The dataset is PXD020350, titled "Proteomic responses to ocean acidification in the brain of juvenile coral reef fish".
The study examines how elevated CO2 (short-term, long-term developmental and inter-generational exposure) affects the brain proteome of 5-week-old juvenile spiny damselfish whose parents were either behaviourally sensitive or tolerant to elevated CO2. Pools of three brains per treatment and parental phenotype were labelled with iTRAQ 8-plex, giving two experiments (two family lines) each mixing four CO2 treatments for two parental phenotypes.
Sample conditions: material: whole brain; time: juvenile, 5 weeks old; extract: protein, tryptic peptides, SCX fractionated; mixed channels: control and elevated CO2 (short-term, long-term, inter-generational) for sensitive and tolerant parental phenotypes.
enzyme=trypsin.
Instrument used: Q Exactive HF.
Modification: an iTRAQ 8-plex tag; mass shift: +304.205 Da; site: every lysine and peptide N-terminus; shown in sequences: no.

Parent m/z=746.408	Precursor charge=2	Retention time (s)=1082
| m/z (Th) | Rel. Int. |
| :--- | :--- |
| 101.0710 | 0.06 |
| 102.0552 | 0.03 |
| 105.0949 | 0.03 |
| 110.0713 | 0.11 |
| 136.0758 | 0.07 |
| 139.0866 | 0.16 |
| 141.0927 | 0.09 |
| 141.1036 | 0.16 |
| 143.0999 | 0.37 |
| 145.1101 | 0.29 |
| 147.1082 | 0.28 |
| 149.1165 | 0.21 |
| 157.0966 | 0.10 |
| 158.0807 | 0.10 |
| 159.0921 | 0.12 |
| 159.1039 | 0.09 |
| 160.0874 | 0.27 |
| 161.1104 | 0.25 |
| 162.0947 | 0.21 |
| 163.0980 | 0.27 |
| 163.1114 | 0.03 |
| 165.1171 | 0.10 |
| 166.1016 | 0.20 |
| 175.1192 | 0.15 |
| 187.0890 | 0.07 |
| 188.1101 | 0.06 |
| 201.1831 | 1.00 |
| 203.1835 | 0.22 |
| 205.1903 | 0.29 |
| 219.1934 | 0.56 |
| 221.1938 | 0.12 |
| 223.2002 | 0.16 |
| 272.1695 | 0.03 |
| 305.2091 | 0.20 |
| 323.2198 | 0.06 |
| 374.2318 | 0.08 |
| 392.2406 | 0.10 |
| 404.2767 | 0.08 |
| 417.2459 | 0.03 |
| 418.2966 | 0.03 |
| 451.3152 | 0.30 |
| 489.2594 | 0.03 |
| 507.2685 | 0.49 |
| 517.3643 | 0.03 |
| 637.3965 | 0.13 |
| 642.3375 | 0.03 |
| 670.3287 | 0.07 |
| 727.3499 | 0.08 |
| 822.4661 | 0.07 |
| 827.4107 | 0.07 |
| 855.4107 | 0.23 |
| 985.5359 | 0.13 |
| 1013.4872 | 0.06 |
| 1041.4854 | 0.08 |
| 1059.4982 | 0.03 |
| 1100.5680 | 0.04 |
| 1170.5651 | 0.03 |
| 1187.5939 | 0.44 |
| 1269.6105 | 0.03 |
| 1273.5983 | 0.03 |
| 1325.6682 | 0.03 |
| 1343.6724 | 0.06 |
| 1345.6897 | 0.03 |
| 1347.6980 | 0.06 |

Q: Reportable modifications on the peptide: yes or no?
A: Nope.

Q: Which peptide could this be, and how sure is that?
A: SDYGQWK (99%)

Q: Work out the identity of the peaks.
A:
507.2685: b2
451.3152: y1
855.4107: b5
305.2091: intact tag
985.5359: y5
637.3965: y2
159.0921: imm(W)
392.2406: b1
1041.4854: b6
727.3499: b4
827.4107: a5
670.3287: b3
822.4661: y4
136.0758: imm(Y)
101.0710: imm(Q)
1013.4872: a6
1100.5680: y6
642.3375: a3
489.2594: b2-H2O

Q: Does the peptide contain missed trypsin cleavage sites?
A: The peptide contains none.

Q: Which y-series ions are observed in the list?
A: y1, y2, y4, y5 and y6.

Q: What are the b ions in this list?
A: b1, b2, b3, b4, b5 and b6.

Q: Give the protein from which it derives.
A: Calreticulin (A0A3Q1EEC0), residues 45 to 51; the same sequence is also encoded elsewhere (other genes: 1).